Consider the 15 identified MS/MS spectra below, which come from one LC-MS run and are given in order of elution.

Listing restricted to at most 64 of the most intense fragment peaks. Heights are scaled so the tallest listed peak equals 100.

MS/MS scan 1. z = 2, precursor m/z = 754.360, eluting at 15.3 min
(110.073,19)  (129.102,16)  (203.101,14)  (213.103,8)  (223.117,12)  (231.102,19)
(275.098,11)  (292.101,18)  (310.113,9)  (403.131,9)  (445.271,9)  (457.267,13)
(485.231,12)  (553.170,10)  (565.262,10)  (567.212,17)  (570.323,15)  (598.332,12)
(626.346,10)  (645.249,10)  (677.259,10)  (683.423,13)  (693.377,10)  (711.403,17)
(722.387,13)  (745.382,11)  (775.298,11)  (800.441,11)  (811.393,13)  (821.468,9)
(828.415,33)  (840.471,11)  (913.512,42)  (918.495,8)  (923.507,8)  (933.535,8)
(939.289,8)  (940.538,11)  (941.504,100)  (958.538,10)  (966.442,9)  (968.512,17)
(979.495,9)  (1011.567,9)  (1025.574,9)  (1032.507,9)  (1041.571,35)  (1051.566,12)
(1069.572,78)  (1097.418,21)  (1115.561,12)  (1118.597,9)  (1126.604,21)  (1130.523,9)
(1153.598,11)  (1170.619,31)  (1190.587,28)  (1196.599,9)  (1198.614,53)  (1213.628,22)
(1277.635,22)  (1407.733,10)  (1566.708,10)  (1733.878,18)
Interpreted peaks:
941.504  b9
1069.572  b10
1198.614  b11
913.512  a9
1041.571  a10
828.415  b8
1170.619  a11
1190.587  y11
1277.635  y12
1213.628  y12-CH4SO
231.102  b2
292.101  y3-H2O
567.212  y5
203.101  a2
811.393  b8-NH3
1051.566  b10-H2O
310.113  y3
923.507  b9-H2O
Match: TESPSRGLIQEM(+15.99)SG
Assignment confidence: high
PTMs: oxidation on M12
Bond coverage: 6 of 13
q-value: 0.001
From protein: Semaphorin-4D (SEMA4D, Q92854)
Position in protein: 535-548

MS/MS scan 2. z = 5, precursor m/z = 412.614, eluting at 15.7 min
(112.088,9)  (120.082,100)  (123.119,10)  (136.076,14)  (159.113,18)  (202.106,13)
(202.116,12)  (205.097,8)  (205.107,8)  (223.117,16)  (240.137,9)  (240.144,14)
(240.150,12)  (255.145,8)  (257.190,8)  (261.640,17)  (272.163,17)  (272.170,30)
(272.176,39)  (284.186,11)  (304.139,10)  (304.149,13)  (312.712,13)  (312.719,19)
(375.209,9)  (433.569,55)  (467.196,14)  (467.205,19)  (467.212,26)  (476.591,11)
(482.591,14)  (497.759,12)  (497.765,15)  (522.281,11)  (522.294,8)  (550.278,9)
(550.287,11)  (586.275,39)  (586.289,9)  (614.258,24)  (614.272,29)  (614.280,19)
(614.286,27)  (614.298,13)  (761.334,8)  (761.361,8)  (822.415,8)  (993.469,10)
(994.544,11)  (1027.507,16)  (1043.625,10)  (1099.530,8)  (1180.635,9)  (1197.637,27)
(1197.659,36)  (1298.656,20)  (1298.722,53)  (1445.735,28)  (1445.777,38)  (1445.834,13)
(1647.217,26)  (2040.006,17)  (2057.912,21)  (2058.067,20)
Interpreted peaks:
120.082  immonium F
433.569  y12^3
586.275  a4
1445.777  y13
272.170  y2
614.272  b4
1197.637  y11
467.205  b3
497.765  y9-NH3^2
240.144  b2-CH4SO
482.591  y13^3
136.076  immonium Y
304.139  b2
1180.635  y11-NH3
550.278  b4-CH4SO
761.334  b5
255.145  y2-NH3
Match: M(+15.99)RYFFTSVSRPGRGEPR
Assignment confidence: high
PTMs: oxidation on M1
Bond coverage: 6 of 16
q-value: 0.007
From protein: HLA class I histocompatibility antigen, A alpha chain (HLA-A, P04439)
Position in protein: 29-45

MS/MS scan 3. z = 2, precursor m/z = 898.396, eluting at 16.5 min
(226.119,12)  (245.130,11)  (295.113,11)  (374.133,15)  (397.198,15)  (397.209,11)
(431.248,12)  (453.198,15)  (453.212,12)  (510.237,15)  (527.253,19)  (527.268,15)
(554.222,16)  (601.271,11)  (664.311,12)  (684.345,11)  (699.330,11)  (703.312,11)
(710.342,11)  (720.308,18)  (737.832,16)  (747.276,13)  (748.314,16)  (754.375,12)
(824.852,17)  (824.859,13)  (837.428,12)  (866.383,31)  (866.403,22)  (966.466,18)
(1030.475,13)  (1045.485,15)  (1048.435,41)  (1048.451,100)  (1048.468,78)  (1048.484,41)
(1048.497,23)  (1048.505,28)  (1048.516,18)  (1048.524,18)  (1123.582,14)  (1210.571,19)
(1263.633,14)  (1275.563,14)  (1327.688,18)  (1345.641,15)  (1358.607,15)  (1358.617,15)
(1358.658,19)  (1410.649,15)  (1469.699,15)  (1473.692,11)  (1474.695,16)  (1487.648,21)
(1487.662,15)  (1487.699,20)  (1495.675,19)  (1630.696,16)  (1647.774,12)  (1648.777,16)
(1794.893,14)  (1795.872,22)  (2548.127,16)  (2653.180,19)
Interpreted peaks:
1048.451  y10
737.832  b13^2
1630.696  b15-H2O
1358.617  y13-CH4SO
1487.662  y14-CH4SO
1345.641  b12
1275.563  y12
824.859  b15^2
664.311  b12-H2O^2
703.312  y13-NH3^2
245.130  b2
Match: FPEM(+15.99)NIPRTGDAESSE
Assignment confidence: high
PTMs: oxidation on M4
Bond coverage: 6 of 15
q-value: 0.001
From protein: B-cell receptor CD22 (CD22, P20273)
Position in protein: 767-782

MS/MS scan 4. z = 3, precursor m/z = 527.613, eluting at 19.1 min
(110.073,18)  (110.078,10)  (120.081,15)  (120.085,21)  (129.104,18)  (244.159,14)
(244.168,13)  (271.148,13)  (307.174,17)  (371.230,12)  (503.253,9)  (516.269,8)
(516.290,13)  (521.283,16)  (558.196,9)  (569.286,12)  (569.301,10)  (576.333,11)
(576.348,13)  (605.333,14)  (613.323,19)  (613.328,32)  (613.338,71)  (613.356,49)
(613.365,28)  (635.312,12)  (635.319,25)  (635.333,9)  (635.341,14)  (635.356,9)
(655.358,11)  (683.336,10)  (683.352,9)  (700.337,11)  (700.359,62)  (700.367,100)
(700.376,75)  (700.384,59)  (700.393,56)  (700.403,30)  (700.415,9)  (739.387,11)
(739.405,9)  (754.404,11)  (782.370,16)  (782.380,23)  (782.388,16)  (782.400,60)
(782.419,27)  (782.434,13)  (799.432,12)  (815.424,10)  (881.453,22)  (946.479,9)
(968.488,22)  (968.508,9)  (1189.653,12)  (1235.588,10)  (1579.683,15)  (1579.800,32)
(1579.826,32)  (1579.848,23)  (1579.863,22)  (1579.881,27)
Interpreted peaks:
700.376  y6
613.338  y5
782.400  b7
782.419  y7-NH3
635.319  b6
968.488  b9
881.453  b8
110.073  immonium H
307.174  y5^2
521.283  b5
120.081  immonium F
516.290  y4
799.432  y7
683.352  y6-NH3
Match: NVHGINFVSPVRNQ
Assignment confidence: high
PTMs: none
Bond coverage: 6 of 13
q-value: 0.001
From protein: Dipeptidyl peptidase 1 (CTSC, P53634)
Position in protein: 239-252

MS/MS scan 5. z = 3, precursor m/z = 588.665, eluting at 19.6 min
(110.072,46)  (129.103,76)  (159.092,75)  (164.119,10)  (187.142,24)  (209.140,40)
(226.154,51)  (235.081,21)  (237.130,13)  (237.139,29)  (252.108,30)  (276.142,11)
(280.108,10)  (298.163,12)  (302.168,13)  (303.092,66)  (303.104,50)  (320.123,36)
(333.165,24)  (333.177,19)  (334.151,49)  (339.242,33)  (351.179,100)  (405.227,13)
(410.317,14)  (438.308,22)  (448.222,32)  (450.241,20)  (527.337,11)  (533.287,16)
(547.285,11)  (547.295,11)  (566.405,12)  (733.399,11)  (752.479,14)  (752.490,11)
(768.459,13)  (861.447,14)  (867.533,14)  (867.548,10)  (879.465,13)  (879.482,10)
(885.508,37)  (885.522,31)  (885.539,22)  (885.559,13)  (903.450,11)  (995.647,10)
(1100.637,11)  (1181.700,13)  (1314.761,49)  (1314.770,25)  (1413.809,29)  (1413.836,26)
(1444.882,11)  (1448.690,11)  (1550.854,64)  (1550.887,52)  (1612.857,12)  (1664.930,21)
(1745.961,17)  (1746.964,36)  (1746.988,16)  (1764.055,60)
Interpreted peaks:
351.179  b3
159.092  immonium W
1550.854  y13
334.151  b3-NH3
1314.761  y11
110.072  immonium H
320.123  y2
339.242  int PKI
448.222  y3
885.522  y7
1413.809  y12
333.165  b3-H2O
438.308  int PKIV
1664.930  y14
450.241  b4
533.287  b5-H2O
861.447  b8-H2O
752.479  int PKIVKW
879.465  b8
566.405  int PKIVK
527.337  int IVKW
1444.882  b13
733.399  b7-H2O
547.285  y4
Match: VNHVTLSQPKIVKWD
Assignment confidence: very high
PTMs: none
Bond coverage: 8 of 14
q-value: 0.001
From protein: Beta-2-microglobulin (B2M, P61769)
Position in protein: 102-116

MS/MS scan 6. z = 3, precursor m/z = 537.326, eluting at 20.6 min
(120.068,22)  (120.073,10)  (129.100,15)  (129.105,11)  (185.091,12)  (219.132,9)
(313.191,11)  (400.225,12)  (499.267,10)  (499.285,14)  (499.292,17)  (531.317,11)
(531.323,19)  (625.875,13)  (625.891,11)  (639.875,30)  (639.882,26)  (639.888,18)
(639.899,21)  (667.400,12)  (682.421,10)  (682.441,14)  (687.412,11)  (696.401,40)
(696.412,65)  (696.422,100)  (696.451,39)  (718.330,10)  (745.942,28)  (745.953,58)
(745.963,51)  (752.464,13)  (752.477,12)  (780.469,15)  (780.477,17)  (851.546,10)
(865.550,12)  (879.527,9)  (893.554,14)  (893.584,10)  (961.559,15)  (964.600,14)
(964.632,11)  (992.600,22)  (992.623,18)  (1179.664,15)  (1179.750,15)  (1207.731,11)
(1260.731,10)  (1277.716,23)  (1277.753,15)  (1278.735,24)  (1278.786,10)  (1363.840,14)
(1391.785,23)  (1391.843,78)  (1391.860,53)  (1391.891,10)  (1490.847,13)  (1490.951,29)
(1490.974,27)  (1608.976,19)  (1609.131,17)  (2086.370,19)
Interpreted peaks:
696.422  b14^2
1391.843  b14
745.953  b15^2
639.882  b13^2
1278.735  b13
531.323  prec-H2O^3
1179.664  b12
1363.840  a14
499.285  b5
400.225  b4
185.091  b2
687.412  b14-H2O^2
1260.731  b13-H2O
219.132  y2
Match: SPSKVILPRGGSVLVT
Assignment confidence: high
PTMs: none
Bond coverage: 7 of 15
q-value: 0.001
From protein: Intercellular adhesion molecule 1 (ICAM1, P05362)
Position in protein: 32-47

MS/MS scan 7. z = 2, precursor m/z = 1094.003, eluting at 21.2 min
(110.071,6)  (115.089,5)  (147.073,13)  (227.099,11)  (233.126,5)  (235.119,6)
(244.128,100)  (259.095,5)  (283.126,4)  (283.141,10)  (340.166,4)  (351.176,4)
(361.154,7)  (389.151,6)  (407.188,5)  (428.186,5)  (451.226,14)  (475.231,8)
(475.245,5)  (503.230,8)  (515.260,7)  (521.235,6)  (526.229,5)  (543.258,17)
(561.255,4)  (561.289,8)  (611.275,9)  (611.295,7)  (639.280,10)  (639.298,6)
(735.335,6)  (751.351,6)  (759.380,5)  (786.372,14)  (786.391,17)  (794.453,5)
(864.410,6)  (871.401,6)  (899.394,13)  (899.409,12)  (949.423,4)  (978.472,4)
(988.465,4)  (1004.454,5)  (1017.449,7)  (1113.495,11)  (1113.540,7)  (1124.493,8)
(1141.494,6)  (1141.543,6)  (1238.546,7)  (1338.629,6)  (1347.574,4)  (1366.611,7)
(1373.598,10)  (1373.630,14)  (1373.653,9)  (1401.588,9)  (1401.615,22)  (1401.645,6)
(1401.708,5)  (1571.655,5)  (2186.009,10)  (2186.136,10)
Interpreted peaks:
244.128  y2
1401.615  b13
786.372  y7
147.073  y1
899.409  b8
227.099  y2-NH3
639.280  b6
611.275  b12-NH3^2
1124.493  b10
1238.546  b12
110.071  immonium H
871.401  a8
407.188  y3
233.126  a2
561.255  y5
949.423  y8
Match: YPHGPSPYPQGGYPQGPYPQ
Assignment confidence: high
PTMs: none
Bond coverage: 9 of 19
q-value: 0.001
From protein: Protein lifeguard 1 (GRINA, Q7Z429)
Position in protein: 57-76

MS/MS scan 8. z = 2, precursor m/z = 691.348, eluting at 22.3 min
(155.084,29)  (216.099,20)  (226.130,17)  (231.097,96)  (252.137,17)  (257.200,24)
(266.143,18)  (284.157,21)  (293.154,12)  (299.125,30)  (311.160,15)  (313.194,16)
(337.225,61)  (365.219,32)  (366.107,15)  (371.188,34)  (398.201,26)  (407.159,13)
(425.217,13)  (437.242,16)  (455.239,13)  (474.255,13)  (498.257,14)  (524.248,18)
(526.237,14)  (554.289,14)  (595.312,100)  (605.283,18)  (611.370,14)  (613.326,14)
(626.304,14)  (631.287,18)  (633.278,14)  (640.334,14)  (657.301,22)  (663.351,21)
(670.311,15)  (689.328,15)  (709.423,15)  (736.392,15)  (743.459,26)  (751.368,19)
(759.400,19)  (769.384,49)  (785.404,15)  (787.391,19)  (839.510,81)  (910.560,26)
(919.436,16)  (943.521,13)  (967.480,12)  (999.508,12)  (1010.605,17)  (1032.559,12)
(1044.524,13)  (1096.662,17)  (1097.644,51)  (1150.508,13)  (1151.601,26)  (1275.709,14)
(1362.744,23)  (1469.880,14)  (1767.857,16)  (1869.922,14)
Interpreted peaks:
595.312  y6
231.097  y2
769.384  b9-H2O
365.219  int PGPL
398.201  b4-H2O
1151.601  b13
216.099  b2
787.391  b9
759.400  a9
670.311  b8-H2O
498.257  y5
Match: NTTVSGAGVPGPLPD
Assignment confidence: high
PTMs: none
Bond coverage: 4 of 14
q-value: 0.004
From protein: Desmoglein-2 (DSG2, Q14126)
Position in protein: 1073-1087

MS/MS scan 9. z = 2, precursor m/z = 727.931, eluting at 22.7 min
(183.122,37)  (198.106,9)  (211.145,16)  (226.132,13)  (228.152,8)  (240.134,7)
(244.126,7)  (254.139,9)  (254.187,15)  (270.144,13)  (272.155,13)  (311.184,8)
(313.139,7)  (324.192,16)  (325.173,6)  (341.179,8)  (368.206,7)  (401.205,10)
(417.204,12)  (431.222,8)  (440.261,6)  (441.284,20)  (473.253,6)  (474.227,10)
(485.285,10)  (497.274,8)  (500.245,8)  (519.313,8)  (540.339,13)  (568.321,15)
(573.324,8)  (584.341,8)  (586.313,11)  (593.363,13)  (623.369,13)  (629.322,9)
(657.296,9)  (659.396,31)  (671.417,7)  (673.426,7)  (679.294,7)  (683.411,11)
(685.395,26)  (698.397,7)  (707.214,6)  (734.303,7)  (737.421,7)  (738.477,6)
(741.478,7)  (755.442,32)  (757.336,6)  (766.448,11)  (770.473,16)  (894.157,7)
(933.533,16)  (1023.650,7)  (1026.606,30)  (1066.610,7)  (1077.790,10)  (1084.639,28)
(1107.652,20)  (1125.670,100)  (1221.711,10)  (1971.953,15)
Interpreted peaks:
1125.670  b12
659.396  b14-H2O^2
1026.606  b11
1084.639  y11
685.395  b8
441.284  int VVNK
1107.652  b12-H2O
770.473  y7
568.321  b7-H2O
540.339  y5-NH3
766.448  b9-H2O
586.313  b7
497.274  b6-H2O
1066.610  y11-H2O
671.417  y6
Match: VTAVGSAVVNKVPLT
Assignment confidence: high
PTMs: none
Bond coverage: 6 of 14
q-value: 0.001
From protein: Transmembrane protein 263 (TMEM263, Q8WUH6)
Position in protein: 94-108

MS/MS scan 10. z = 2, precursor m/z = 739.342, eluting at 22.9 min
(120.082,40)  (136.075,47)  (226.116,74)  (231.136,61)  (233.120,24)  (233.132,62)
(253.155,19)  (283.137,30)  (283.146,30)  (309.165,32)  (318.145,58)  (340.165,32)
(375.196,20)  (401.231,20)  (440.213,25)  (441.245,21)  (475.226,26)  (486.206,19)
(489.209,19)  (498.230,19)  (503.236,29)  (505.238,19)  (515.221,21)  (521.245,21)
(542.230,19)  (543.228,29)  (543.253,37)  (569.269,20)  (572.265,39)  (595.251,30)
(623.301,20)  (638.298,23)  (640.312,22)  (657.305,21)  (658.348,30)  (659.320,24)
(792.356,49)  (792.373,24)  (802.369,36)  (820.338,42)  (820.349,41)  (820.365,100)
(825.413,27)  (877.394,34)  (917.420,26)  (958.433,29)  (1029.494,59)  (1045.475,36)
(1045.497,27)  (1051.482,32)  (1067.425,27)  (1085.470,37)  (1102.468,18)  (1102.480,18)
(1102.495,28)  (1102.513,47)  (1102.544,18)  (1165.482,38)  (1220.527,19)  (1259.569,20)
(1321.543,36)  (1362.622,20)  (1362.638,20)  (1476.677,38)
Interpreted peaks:
820.365  b8
318.145  b3
136.075  immonium Y
543.253  b5
1085.470  b11-NH3
1045.475  b10
340.165  int PQGG
1102.495  b11
917.420  b9
792.373  a8
657.305  b7
1362.622  b13
Match: GPYPQGGYPQGPYP
Assignment confidence: very high
PTMs: none
Bond coverage: 8 of 13
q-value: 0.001
From protein: Protein lifeguard 1 (GRINA, Q7Z429)

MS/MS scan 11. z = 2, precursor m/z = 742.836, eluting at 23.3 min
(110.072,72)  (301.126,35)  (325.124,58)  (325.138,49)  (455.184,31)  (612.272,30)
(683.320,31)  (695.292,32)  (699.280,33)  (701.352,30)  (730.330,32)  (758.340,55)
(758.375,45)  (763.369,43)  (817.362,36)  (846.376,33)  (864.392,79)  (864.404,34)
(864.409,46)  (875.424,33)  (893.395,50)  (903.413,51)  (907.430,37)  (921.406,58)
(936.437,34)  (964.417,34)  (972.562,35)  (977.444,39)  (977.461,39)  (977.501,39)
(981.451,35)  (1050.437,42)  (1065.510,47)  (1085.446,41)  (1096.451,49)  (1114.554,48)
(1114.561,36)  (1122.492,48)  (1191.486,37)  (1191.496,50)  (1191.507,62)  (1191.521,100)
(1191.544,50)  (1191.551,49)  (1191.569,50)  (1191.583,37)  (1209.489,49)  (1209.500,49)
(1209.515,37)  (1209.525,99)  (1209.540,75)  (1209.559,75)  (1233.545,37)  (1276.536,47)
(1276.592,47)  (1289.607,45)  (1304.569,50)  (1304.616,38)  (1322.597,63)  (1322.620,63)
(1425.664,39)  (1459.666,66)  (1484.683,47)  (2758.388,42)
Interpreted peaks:
864.392  y9
110.072  immonium H
1322.597  b13
1191.507  b12-H2O
921.406  b8
758.340  b7
903.413  b8-H2O
1304.569  b13-H2O
1122.492  b11
977.461  y10
1209.515  b12
846.376  y9-H2O
Match: GTSFDIHYGSGSLSG
Assignment confidence: very high
PTMs: none
Bond coverage: 7 of 14
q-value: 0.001
From protein: Cathepsin D (CTSD, P07339)
Position in protein: 135-149

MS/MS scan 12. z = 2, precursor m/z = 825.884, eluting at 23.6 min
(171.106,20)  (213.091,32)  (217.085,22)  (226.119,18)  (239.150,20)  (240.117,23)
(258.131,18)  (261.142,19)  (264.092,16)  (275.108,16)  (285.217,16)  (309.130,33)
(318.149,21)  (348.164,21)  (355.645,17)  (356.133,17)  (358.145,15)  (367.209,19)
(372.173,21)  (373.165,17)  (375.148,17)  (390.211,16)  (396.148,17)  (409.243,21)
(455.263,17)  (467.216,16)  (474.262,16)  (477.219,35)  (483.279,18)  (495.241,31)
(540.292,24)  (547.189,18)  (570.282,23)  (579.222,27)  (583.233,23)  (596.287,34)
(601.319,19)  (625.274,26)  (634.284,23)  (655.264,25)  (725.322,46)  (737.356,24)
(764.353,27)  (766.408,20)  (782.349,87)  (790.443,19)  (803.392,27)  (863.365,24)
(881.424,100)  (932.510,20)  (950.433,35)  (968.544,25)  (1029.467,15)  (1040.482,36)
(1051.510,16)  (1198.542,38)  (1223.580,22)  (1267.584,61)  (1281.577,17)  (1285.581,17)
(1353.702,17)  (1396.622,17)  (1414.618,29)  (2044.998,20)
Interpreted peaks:
881.424  b9
782.349  b8
1267.584  b13-H2O
725.322  b7
1198.542  b12
477.219  b5-H2O
950.433  b10-H2O
596.287  b6
309.130  b3
495.241  b5
1414.618  b14-H2O
764.353  b15-H2O^2
634.284  b13-H2O^2
1285.581  b13
Match: NGHSVTEGVSETSFLS
Assignment confidence: high
PTMs: none
Bond coverage: 8 of 15
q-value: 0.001

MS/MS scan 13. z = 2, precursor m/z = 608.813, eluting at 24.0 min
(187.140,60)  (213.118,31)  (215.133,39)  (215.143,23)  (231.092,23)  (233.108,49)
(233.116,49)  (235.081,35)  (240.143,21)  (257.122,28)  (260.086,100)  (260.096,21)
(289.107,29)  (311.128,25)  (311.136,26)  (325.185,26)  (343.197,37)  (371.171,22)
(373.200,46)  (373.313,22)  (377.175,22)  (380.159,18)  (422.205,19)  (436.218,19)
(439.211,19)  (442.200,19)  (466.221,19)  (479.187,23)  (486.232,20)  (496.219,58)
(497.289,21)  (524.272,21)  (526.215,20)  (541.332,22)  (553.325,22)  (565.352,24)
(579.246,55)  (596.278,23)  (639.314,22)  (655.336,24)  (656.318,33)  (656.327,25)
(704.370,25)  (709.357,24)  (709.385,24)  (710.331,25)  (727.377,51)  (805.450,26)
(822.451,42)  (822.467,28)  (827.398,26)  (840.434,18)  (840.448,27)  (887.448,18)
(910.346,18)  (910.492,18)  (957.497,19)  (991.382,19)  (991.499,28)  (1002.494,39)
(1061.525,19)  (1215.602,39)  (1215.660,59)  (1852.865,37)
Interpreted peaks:
727.377  b8
233.116  y2
822.451  b9-H2O
1002.494  y11
343.197  b3
840.448  b9
325.185  b3-H2O
656.327  b7
709.357  b8-H2O
215.143  b2
639.314  b7-NH3
377.175  y4
Match: TIQGAANALSGDV
Assignment confidence: very high
PTMs: none
Bond coverage: 6 of 12
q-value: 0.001

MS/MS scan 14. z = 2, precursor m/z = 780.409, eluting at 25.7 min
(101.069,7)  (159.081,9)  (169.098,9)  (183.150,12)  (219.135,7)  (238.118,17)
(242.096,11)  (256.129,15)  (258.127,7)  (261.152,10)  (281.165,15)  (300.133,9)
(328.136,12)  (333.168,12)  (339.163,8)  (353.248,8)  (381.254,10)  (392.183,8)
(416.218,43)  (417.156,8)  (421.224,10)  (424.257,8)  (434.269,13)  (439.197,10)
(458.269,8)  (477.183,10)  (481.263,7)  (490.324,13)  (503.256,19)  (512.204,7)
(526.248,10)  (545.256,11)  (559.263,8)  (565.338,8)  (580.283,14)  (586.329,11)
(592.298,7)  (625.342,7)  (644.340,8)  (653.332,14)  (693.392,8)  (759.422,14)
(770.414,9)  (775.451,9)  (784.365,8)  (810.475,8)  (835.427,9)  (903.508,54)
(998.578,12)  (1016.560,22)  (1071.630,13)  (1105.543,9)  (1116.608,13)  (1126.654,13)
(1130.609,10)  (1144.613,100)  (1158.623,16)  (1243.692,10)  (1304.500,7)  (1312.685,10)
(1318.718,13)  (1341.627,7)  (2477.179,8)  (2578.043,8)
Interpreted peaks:
1144.613  b11
416.218  y5
1016.560  b10
238.118  int PAS-H2O
256.129  int PAS
759.422  b7
1318.718  y14
381.254  int PILG
1312.685  b13
565.338  b5
339.163  b3
Match: (+42.01)-AQPILGHGSLQPASAA
Assignment confidence: high
PTMs: acetylation on the N-terminus
Bond coverage: 7 of 15
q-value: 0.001
From protein: Ras-related protein Rab-33A (RAB33A, Q14088)
Position in protein: 2-17

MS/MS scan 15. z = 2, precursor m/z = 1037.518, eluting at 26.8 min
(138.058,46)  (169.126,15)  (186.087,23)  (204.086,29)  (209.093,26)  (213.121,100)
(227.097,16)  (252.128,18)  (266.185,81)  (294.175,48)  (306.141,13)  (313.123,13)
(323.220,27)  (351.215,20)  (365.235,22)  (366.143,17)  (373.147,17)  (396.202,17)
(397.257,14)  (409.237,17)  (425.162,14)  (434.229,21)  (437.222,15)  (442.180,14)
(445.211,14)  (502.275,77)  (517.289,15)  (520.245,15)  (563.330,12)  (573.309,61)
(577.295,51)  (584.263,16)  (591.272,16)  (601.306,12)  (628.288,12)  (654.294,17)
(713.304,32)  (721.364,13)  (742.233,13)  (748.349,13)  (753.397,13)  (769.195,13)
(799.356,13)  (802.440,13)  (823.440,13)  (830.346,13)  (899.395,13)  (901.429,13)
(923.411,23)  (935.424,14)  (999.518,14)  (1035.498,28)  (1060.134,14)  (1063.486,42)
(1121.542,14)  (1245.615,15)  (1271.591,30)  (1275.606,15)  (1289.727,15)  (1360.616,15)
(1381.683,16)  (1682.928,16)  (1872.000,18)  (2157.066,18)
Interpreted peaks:
213.121  y2
502.275  b5
573.309  b6
577.295  int PEPGPV
209.093  b2
584.263  int PSSPSQ
1275.606  y13
1121.542  y11
306.141  b3
Match: (-17.03)-QPPPVAPEPGPVPSSPSQEPP
Assignment confidence: high
PTMs: cyclisation to pyroglutamate on the N-terminus
Bond coverage: 7 of 20
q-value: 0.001
From protein: UBX domain-containing protein 1 (UBXN1, Q04323)
Position in protein: 186-206

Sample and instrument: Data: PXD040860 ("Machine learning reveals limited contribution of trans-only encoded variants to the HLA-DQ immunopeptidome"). Organism(s): Homo sapiens. Recorded for this sample: run type: fraction series; strain: IHW09043; material: HLA-homozygous B lymphoblastoid cells; medium: RPMI with 15% fetal bovine serum and sodium pyruvate; extract: HLA-DQ-bound peptides (SPVL3 antibody affinity eluate); fraction: RP-HPLC fraction 20. Protease digestion: not performed. Mass spectrometer: TripleTOF 5600.